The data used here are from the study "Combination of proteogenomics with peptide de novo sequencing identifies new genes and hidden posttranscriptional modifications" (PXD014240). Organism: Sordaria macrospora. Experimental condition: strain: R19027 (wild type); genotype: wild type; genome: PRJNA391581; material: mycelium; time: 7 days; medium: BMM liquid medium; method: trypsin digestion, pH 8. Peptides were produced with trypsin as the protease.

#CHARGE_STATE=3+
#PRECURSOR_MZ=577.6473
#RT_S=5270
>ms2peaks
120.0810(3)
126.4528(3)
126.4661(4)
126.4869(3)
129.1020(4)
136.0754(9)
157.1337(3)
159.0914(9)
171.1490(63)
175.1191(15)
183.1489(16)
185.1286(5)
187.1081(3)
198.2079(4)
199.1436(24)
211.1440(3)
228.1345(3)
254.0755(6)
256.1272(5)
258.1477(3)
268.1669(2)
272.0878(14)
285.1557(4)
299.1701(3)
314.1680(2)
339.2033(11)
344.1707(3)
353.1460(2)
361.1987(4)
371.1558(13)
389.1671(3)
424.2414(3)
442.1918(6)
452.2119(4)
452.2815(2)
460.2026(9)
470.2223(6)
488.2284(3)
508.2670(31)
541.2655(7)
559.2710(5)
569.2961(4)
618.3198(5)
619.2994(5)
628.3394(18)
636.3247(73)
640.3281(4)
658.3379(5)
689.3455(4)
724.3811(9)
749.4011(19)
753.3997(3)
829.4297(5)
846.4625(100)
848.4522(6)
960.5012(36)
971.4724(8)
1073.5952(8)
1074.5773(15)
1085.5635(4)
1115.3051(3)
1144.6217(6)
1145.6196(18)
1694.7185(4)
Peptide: VVDSSVALNPLQFWR (0.99)
Mods: none
Theoretical neutral mass: 1729.9152 Da
Explained intensity: 70%
Bonds covered: 12 of 14
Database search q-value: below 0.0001
Protein match: Cholesterol oxidase (SMACR_07547, A0A8S8ZZV0)
Measured neutral mass: 1729.920 Da
Residues the ladder does not order: none
Assigned peaks: 175.1191 y1, 361.1987 y2, 508.2670 y3, 636.3247 y4, 749.4011 y5, 846.4625 y6, 960.5012 y7, 1073.5952 y8, 1144.6217 y9, 199.1436 b2, 314.1680 b3, 488.2284 b5, 658.3379 b7, 344.1707 y2-NH3, 619.2994 y4-NH3, 829.4297 y6-NH3, 470.2223 b5-H2O, 569.2961 b6-H2O, 640.3281 b7-H2O, 753.3997 b8-H2O, 171.1490 a2, 157.1337 internal AL-CO, 183.1489 internal PL-CO, 185.1286 internal AL, 187.1081 internal SV, 211.1440 internal PL, 228.1345 internal LN, 299.1701 internal ALN, 339.2033 internal PLQ, 389.1671 internal VDSS, 120.0810 imm F, 159.0914 imm W